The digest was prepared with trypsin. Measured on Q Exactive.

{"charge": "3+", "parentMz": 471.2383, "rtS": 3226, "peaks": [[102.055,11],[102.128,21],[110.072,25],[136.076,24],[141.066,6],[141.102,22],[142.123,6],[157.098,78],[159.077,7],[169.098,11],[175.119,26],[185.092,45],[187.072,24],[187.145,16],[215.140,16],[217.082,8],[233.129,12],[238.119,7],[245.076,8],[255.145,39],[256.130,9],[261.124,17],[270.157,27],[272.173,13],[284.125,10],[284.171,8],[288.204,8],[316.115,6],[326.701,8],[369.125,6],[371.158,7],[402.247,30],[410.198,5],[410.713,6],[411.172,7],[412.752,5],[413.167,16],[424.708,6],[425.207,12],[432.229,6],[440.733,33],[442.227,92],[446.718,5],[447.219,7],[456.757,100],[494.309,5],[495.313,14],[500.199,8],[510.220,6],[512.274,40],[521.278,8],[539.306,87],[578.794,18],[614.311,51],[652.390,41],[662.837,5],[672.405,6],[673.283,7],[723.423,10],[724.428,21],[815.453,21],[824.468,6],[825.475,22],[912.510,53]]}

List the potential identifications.
SPADEPYIHNIR, 99%

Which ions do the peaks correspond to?
102.055 = imm. E, 110.072 = imm. H, 136.076 = imm. Y, 141.102 = internal PA-28, 157.098 = a2, 159.077 = internal AD-28, 169.098 = internal PA, 175.119 = y1, 185.092 = b2, 187.072 = internal AD, 217.082 = internal DE-28, 233.129 = internal PY-28, 238.119 = b3-18, 245.076 = internal DE, 256.130 = b3, 261.124 = internal PY, 270.157 = y4^2, 284.125 = internal PAD, 288.204 = y2, 316.115 = internal ADE, 326.701 = y5^2, 371.158 = b4, 402.247 = y3, 413.167 = internal PADE, 442.227 = y11^3, 456.757 = y7^2, 500.199 = b5, 510.220 = internal PADEP, 512.274 = y8-18^2, 521.278 = y8^2, 539.306 = y4, 578.794 = y9^2, 614.311 = y10^2, 652.390 = y5, 662.837 = y11^2, 673.283 = internal PADEPY, 815.453 = y6, 912.510 = y7